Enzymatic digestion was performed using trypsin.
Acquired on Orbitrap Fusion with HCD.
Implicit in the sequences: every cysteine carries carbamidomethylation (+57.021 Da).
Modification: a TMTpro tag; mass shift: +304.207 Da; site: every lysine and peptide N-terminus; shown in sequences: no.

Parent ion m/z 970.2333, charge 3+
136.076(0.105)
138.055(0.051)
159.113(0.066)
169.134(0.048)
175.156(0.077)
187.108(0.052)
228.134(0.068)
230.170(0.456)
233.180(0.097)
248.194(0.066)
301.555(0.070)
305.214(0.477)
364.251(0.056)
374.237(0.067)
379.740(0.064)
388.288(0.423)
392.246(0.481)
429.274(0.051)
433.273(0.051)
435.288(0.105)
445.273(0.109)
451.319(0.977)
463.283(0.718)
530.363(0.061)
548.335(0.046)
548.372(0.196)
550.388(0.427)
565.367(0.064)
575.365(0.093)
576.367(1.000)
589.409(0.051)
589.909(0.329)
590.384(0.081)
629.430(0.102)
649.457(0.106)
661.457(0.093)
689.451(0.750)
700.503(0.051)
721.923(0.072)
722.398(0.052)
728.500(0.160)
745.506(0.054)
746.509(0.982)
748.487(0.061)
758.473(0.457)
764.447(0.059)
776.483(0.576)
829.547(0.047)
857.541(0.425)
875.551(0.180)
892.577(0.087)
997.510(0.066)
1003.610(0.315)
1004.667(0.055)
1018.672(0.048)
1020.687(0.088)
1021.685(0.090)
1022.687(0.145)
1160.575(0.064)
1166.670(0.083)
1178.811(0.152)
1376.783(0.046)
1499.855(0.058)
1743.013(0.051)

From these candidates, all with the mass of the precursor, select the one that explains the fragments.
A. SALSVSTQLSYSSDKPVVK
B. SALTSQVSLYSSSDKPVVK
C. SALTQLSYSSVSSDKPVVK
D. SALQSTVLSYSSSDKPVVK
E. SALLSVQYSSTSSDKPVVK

Candidate E: SALLSVQYSSTSSDKPVVK.

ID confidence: 99%
Matched peaks: 136.076 immonium Y, 159.113 SV-CO internal, 187.108 SV internal, 228.134 VQ internal, 305.214 whole tag, 364.251 a1, 392.246 b1, 435.288 a2, 445.273 b2-H2O, 451.319 y1, 463.283 b2, 530.363 KP internal, 548.335 DK internal, 548.372 a3, 550.388 y2, 576.367 b3, 589.909 y5++, 629.430 KPV internal, 649.457 y3, 661.457 a4, 689.451 b4, 722.398 SSDK internal, 728.500 y4-H2O, 746.509 y4, 748.487 a5, 758.473 b5-H2O, 776.483 b5, 857.541 b6-H2O, 875.551 b6, 1003.610 b7, 1166.670 b8, 1178.811 y5, 1743.013 y11